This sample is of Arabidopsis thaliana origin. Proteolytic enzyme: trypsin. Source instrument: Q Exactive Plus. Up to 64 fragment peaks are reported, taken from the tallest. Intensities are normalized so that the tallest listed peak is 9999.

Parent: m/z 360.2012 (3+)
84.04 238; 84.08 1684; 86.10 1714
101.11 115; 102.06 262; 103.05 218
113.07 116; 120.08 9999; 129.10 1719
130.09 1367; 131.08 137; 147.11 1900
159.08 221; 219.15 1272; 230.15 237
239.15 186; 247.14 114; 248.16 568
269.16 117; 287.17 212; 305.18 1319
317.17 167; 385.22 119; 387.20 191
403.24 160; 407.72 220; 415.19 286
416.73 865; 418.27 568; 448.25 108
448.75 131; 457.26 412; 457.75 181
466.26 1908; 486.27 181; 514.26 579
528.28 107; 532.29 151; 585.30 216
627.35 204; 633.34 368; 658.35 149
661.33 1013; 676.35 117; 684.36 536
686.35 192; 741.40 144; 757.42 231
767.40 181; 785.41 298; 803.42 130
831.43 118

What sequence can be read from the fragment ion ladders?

Neutral mass 1077.582 Da (precursor m/z 360.2012, 3+).

From the C-terminus, the y series, with water plus one proton (19.018) as its origin:
y1 147.11: +128.09 = K
y2 248.16: +101.05 = T
y3 305.18: +57.02 = G
y4 418.27: +113.09 = L/I
y6 676.35: +258.08 = maybe E + E
Mass difference, last y ion to MH+: 402.24 = a gap of unknown composition

b series, read from the N-terminus, beginning at a proton (1.007):
b2 247.14: +246.13 = a gap that may be F + V (this step gives no order)
b3 403.24: +156.10 = R
b4 532.29: +129.05 = E
b5 661.33: +129.04 = E
b7 831.43: +170.10 = a gap that may be A + V, or G + L/I (this step gives no order)
Going from the last b ion to the whole peptide (MH+ minus water): 229.15 = a gap that may be K + T (this step gives no order)

Combined: (246.13 Da)REELGTK. These steps give only the mass of each gap. I and L are not distinguished.

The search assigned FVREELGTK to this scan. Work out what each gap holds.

Gap 246.13 -> FV (246.137)
Its calculated mass is 1077.582 Da, and the precursor gives 1077.582.

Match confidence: firm, 99%
Assigned peaks: y1 at 147.11, y2 at 248.16, y3 at 305.18, y4 at 418.27, y6 at 676.35, y7++ at 416.73, y8++ at 466.26, b2 at 247.14, b3 at 403.24, b4 at 532.29, b5 at 661.33, b7 at 831.43, y1-H2O at 129.10, y1-NH3 at 130.09, y2-H2O at 230.15, y3-H2O at 287.17, y6-H2O at 658.35, y7-H2O++ at 407.72, y8-H2O++ at 457.26, y8-NH3++ at 457.75, a2 at 219.15, a5 at 633.34, internal-GT-CO at 131.08, internal-GT at 159.08, internal-VRE at 385.22, internal-REE at 415.19, internal-VREE at 514.26, internal-REEL at 528.28, immonium E-H2O at 84.04, immonium K-NH3 at 84.08, immonium L/I at 86.10, immonium K at 101.11, immonium E at 102.06, immonium F at 120.08